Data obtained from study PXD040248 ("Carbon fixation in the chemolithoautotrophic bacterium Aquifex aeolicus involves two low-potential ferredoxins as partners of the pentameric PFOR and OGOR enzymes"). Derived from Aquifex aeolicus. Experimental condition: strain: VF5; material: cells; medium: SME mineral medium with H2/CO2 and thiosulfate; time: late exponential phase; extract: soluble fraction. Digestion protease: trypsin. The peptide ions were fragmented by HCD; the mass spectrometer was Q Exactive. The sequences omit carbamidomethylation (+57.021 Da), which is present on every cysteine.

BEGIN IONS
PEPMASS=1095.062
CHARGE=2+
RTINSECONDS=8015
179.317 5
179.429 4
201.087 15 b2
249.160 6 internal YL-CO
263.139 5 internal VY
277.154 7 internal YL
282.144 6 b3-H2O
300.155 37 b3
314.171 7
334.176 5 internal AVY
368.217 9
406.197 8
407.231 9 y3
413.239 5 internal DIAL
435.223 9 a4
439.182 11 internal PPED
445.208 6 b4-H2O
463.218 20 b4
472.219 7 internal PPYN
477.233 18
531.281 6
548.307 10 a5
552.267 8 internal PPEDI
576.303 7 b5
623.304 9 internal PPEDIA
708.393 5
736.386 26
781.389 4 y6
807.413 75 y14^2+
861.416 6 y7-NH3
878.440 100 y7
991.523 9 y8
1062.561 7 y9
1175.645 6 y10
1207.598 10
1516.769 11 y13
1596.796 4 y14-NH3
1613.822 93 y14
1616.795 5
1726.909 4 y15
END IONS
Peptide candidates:
* EAVYLPPEDIALPPYNPYK: 0.99
Chemical formula: C105H153N21O30; Monoisotopic mass: 2188.1092 Da; Bonds covered: 11 of 18; Protein match: Ferredoxin oxidoreductase alpha subunit (forA1, O67254); Organism: Aquifex aeolicus; Measured neutral mass: 2188.109 Da